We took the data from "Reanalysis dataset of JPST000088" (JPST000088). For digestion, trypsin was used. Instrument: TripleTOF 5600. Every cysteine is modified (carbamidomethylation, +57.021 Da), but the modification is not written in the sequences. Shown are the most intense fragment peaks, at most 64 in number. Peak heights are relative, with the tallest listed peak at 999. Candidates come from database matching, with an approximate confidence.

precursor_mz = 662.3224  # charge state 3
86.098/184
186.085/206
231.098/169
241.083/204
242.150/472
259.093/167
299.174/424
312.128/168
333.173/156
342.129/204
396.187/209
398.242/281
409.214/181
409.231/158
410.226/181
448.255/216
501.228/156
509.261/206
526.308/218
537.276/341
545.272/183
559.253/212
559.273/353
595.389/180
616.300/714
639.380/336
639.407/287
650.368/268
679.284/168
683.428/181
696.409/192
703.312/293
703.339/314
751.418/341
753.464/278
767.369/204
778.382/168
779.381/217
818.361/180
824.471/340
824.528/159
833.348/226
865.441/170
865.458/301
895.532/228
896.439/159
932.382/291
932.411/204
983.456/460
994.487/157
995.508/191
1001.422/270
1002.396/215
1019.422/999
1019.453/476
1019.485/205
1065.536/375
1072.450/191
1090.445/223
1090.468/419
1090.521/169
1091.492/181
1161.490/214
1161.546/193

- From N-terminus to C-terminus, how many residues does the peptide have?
  It contains 21 residues.

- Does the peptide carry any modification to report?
  No, nothing to report.

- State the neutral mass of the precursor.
  From (m/z − 1.00728) × 3 we get 1983.945 Da.

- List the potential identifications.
  LQGVGALGQAASDNSGPEDAK (prob. 99%)

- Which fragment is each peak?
  y10 at 1019.422 | y6 at 616.300 | b2 at 242.150 | b3 at 299.174 | y11 at 1090.468 | y5 at 559.273 | b9 at 824.471 | b7 at 639.380 | y7 at 703.339 | y9 at 932.382 | b4 at 398.242 | y10-H2O at 1001.422 | b6 at 526.308 | y10-NH3 at 1002.396 | y12 at 1161.490 | int. PED at 342.129 | b8 at 696.409 | y11-H2O at 1072.450 | imm. L/I at 86.098 | y3 at 333.173

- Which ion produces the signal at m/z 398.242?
  m/z 398.242 = b4; the first 4 residues (LQGV), charge 1+.